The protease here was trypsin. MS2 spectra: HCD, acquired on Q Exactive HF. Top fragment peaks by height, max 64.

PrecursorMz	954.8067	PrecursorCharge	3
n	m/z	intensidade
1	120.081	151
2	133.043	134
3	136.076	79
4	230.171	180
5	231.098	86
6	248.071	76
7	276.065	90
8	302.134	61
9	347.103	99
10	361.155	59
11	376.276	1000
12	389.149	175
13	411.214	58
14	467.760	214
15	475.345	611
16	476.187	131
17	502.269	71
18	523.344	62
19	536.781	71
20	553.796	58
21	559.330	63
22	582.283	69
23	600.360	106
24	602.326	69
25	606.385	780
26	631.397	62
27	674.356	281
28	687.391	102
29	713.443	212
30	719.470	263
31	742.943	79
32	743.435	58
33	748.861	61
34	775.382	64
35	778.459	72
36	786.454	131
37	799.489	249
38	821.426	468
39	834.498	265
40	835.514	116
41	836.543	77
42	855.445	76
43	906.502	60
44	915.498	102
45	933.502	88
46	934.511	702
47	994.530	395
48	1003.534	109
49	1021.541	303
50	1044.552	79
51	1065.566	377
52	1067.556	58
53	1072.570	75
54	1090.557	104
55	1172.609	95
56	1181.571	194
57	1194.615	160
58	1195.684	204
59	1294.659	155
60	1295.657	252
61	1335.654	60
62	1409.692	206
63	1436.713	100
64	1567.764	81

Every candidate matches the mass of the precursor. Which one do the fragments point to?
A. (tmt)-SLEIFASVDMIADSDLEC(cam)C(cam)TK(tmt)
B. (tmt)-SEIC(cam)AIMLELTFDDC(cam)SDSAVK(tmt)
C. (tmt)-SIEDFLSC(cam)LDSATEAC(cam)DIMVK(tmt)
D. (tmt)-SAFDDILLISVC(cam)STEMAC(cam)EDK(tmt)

It's C: (tmt)-SIEDFLSC(cam)LDSATEAC(cam)DIMVK(tmt).

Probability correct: 99%
Matched peaks: {"y1": 376.276, "y2": 475.345, "y3": 606.385, "y4": 719.470, "y5": 834.498, "y6": 994.530, "y7": 1065.566, "y8": 1194.615, "y9": 1295.657, "b3": 559.330, "b4": 674.356, "b5": 821.426, "b6": 934.511, "b7": 1021.541, "b8": 1181.571, "b9": 1294.659, "b10": 1409.692, "b12": 1567.764, "b7-H2O": 1003.534, "int(TE)": 231.098, "int(SC(cam))": 248.071, "int(C(cam)D)": 276.065, "int(ATE)": 302.134, "int(AC(cam)D)": 347.103, "int(LSC(cam))": 361.155, "int(C(cam)LD)": 389.149, "imm(F)": 120.081, "imm(C(cam))": 133.043, "cleaved tag": 230.171}